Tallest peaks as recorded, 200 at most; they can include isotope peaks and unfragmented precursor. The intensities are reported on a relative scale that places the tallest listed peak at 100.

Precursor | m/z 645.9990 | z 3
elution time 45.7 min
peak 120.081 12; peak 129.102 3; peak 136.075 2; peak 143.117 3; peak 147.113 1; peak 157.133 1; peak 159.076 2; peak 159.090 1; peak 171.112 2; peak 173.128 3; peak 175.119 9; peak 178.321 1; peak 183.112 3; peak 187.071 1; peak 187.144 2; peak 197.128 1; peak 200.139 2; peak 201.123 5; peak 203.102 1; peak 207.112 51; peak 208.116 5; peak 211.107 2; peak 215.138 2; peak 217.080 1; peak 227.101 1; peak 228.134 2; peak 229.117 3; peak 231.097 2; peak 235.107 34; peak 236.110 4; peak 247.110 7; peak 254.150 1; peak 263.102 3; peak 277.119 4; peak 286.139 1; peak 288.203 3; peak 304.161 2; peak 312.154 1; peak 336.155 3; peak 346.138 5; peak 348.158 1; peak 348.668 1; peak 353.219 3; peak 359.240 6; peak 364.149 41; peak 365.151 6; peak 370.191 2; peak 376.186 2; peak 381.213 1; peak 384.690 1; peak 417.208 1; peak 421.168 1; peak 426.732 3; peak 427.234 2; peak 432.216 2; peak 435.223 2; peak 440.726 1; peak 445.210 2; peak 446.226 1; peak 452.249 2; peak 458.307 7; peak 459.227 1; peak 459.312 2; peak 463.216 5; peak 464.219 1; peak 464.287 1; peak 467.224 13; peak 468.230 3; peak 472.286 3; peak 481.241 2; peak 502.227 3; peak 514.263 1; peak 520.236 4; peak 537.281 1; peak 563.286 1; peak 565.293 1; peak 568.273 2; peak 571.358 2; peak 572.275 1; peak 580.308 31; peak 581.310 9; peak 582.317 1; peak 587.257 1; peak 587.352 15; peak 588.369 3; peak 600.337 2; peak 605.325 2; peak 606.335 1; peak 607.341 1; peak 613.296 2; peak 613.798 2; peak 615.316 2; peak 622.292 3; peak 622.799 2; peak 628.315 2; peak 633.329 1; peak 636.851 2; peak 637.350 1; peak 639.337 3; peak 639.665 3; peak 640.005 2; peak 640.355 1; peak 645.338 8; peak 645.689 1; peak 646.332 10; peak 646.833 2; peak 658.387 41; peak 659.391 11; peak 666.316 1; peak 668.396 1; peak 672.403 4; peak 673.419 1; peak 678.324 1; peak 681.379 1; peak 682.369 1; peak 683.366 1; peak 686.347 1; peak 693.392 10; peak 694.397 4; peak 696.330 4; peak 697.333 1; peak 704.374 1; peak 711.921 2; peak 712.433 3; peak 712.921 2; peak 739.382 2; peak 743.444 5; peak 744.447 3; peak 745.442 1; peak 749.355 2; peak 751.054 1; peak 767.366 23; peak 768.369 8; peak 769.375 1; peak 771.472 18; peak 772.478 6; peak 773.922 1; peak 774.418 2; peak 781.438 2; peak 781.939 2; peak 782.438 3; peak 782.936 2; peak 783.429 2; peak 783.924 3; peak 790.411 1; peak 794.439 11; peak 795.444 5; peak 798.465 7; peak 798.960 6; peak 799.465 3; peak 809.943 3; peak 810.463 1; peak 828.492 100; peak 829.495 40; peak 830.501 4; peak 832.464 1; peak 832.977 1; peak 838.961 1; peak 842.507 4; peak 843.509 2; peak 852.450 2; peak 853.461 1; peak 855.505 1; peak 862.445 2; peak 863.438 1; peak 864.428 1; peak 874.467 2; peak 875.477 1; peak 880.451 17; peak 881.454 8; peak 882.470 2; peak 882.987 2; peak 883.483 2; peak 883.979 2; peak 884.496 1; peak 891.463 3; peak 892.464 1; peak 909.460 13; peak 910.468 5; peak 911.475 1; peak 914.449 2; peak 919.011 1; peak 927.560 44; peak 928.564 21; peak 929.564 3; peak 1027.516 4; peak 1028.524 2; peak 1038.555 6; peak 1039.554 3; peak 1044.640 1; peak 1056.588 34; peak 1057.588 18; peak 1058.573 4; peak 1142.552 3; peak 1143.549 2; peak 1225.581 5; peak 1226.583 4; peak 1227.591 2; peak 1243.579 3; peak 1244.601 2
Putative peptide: TEIHSQAIFDTILYER (very strong, 99%)
Mods: none
Elemental formula: C87H134N22O28
Theoretical neutral mass: 1934.9738 Da
Cleavages seen: 13 of 15
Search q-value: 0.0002
Fragment ions: Imm-F (120.081); Imm-Y (136.075); y1 (175.119); a2 (203.102); b2 (231.097); y2 (304.161); FDT-H2O internal (346.138); b6(2+) (348.668); FDT internal (364.149); FDT internal iso1 (365.151); IFD internal (376.186); b8-NH3(2+) (432.216); b8(2+) (440.726); y3 (467.224); y3 iso1 (468.230); b4 (481.241); b9(2+) (514.263); y4-NH3 (563.286); b5 (568.273); y4 (580.308); y4 iso1 (581.310); y4 iso2 (582.317); b11-H2O(2+) (613.296); b11-H2O(2+) iso1 (613.798); b6-H2O (678.324); y5 (693.392); y5 iso1 (694.397); b6 (696.330); b6 iso1 (697.333); b7-H2O (749.355); b7 (767.366); b7 iso1 (768.369); b7 iso2 (769.375); y6 (794.439); y6 iso1 (795.444); a8 (852.450); a8 iso1 (853.461); b8-H2O (862.445); b8 (880.451); b8 iso1 (881.454); y7-H2O (891.463); y7-H2O iso1 (892.464); y7 (909.460); y7 iso1 (910.468); y7 iso2 (911.475); b9 (1027.516); b9 iso1 (1028.524); b10 (1142.552); b10 iso1 (1143.549); b11-H2O (1225.581); b11-H2O iso1 (1226.583); b11-H2O iso2 (1227.591)

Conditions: Protease: trypsin. Peptides were fragmented with HCD and the spectra were recorded on LTQ Orbitrap Elite.